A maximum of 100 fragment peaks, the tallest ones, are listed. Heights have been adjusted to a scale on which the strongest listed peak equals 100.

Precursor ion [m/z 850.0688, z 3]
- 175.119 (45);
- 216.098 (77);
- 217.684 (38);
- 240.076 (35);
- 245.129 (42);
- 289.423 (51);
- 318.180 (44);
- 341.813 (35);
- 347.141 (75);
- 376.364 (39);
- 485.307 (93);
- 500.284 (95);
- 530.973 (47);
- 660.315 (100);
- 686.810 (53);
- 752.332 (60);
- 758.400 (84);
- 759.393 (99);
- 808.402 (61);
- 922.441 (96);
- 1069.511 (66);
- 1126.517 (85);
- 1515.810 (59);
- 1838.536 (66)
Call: SQMIYEIIDNSQGFYVC(+57.02)PVER
Match confidence: 99%
Next best: none found
Mods: carbamidomethylation on C17 | Monoisotopic mass: 2547.1774 Da | Error: +2.8 ppm | Explained intensity: 52% | Bond coverage: 10 of 20 | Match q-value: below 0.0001 | Source protein: Phosphoserine aminotransferase (Psat1, Q99K85) | Position in protein: 275-295 | Species: Mus musculus | Measured neutral mass: 2547.185 Da | Order not fixed by the main ion series: S1-Q2, I4-E6, I7-Q12, P18-E20
Marked peaks:
  175.119 y_1
  500.284 y_4
  660.315 y_5
  759.393 y_6
  922.441 y_7
  1069.511 y_8
  1126.517 y_9
  216.098 b_2
  347.141 b_3
  752.332 b_6

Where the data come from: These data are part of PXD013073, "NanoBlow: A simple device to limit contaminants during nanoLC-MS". Taxonomy: Mus musculus. Protease: trypsin. The spectra come from Q Exactive, and fragmentation was by HCD.